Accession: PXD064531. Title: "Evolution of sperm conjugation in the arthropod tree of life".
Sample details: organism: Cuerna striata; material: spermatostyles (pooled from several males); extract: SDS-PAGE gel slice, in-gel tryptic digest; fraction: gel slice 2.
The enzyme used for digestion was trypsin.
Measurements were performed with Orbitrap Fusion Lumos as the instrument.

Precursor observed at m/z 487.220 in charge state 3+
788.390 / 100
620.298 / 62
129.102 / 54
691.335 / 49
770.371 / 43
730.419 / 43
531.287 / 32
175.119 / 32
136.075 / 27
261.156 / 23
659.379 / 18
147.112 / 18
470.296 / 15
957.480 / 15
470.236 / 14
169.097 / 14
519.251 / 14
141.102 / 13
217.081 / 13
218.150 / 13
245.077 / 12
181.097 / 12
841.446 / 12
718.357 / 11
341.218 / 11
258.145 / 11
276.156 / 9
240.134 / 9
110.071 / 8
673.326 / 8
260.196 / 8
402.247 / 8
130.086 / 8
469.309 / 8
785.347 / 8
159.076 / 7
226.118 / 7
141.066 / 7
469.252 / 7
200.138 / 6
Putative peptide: YQPSHQEEQDAK - low, 60%
Measured neutral mass: 1458.638 Da
Matched peaks:
147.11  y_1
218.15  y_2
129.10  y_1-H2O
130.09  y_1-NH3
200.14  y_2-H2O
110.07  imm H
136.08  imm Y
Probable co-eluting peptide: DEAKENIR (2+), giving y_1 175.12, b_2 245.08, y_3 402.25, y_4 531.29, y_5 659.38, y_6 730.42